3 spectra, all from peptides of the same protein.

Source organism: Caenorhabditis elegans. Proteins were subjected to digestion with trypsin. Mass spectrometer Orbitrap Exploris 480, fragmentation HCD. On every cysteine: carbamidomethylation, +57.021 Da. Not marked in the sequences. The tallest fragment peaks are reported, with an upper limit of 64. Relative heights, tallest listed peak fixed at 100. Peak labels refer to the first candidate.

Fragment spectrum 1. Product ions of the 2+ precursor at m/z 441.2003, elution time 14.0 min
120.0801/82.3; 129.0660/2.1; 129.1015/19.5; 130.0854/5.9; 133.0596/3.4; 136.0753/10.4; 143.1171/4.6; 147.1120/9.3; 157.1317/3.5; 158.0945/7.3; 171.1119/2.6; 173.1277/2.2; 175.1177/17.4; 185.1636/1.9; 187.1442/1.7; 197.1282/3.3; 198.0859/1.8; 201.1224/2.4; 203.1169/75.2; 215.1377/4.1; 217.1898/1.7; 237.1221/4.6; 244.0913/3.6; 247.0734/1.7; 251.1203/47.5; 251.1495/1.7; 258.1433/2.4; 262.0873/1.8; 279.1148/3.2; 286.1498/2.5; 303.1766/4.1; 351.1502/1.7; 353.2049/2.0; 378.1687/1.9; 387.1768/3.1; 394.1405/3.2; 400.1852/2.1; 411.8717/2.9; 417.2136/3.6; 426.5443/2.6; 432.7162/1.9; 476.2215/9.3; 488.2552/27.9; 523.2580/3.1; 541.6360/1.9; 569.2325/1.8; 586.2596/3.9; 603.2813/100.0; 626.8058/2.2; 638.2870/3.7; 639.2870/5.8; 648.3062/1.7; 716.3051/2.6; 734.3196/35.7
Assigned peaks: 175.1177 -> y1, 303.1766 -> y2, 417.2136 -> y3, 488.2552 -> y4, 603.2813 -> y5, 734.3196 -> y6, 279.1148 -> b2, 394.1405 -> b3, 286.1498 -> y2-NH3, 586.2596 -> y5-NH3, 716.3051 -> y6-H2O, 251.1203 -> a2, 247.0734 -> MD internal, 120.0801 -> Imm-F
Match: FMDANQR
Est. probability: 99%
Also possible: none close

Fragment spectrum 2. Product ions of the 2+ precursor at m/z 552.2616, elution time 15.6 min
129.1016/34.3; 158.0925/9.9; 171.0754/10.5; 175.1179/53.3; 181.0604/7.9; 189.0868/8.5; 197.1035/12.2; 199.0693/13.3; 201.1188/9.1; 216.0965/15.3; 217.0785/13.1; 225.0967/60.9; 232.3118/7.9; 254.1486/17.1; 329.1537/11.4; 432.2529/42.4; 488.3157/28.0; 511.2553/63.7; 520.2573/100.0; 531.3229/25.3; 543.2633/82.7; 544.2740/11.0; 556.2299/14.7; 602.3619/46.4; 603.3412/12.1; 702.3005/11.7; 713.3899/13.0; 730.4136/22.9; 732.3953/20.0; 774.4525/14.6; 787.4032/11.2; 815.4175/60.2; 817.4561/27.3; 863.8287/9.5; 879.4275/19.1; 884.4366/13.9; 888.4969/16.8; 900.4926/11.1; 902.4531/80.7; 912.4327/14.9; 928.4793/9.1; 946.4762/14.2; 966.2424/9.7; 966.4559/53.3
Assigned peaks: 175.1179 -> y1, 488.3157 -> y4, 603.3412 -> y5, 879.4275 -> y7, 966.4559 -> y8, 225.0967 -> b2, 158.0925 -> y1-NH3, 815.4175 -> y7-CH4SO, 902.4531 -> y8-CH4SO, 197.1035 -> a2, 520.2573 -> precursor-CH4SO^2
Match: HSM[Oxidation]EDLISR
Est. probability: 99%
Also possible: none close

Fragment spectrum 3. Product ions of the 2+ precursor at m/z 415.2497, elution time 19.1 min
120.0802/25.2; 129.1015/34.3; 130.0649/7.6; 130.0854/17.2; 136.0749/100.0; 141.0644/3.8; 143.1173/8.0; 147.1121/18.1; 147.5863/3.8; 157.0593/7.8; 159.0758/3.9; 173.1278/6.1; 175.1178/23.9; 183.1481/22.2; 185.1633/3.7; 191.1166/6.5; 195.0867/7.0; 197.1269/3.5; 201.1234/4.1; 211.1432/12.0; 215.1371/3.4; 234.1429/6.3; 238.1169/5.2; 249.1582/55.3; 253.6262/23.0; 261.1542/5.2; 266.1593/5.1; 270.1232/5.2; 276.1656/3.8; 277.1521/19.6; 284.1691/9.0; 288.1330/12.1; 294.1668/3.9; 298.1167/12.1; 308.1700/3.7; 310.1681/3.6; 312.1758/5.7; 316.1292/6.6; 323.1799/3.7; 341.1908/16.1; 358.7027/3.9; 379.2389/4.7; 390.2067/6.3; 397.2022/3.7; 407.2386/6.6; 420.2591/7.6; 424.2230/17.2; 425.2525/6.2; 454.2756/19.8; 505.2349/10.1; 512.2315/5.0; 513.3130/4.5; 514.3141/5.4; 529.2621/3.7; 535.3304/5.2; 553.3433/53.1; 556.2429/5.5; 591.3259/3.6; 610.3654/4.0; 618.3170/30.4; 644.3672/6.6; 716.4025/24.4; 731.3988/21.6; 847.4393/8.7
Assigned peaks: 147.1121 -> y1, 284.1691 -> y2, 341.1908 -> y3, 454.2756 -> y4, 553.3433 -> y5, 716.4025 -> y6, 358.7027 -> y6^2, 277.1521 -> b2, 129.1015 -> y1-H2O, 130.0854 -> y1-NH3, 266.1593 -> y2-H2O, 323.1799 -> y3-H2O, 249.1582 -> a2, 195.0867 -> GH internal, 308.1700 -> IGH internal, 407.2386 -> VIGH internal, 136.0749 -> Imm-Y
Match: LYVIGHK
Est. probability: 99%
Also possible: none close

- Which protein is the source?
  F-box domain-containing protein (fbxc-50, O16541).

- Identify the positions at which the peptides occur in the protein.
  FMDANQR (23-29), HSMEDLISR (91-99), LYVIGHK (161-167).

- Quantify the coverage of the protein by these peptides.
  They cover 7% of the protein, 23 of its 348 residues.